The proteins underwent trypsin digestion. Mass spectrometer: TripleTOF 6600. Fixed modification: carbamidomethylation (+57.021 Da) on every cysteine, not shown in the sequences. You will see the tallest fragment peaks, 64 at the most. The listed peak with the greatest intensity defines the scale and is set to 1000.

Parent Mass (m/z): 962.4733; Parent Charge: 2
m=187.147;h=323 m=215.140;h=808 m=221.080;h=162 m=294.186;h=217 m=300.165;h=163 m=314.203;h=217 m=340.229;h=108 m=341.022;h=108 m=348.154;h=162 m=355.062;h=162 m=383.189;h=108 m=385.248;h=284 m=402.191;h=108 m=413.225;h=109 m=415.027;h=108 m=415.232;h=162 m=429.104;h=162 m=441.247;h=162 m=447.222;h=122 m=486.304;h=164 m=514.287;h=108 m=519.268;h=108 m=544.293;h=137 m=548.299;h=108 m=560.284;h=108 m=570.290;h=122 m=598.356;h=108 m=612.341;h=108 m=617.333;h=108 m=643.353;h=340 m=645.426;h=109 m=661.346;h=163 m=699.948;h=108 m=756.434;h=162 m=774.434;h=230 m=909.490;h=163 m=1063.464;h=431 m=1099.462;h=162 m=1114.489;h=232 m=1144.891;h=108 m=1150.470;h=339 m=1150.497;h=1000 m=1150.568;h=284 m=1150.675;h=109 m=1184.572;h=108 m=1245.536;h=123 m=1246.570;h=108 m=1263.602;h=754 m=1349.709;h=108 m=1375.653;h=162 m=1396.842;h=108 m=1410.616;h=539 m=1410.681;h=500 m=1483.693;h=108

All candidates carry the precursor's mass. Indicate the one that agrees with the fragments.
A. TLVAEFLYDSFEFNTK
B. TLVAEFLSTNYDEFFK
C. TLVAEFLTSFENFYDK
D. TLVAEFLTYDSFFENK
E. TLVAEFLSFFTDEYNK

B, which is TLVAEFLSTNYDEFFK. The b and y ion matches total 9 for A, 14 for B, 9 for C, 9 for D and 10 for E.

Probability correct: 0.99
Labelled peaks: {"187.147": "a2+", "215.140": "b2+", "294.186": "y2+", "314.203": "b3+", "348.154": "int. AEF", "385.248": "b4+", "441.247": "y3+", "447.222": "int. VAEF", "514.287": "b5+", "570.290": "y4+", "643.353": "b6-H2O+", "661.346": "b6+", "756.434": "b7-H2O+", "774.434": "b7+", "1063.464": "y8+", "1150.497": "y9+", "1246.570": "y10-NH3+", "1263.602": "y10+", "1410.681": "y11+", "1483.693": "b13+"}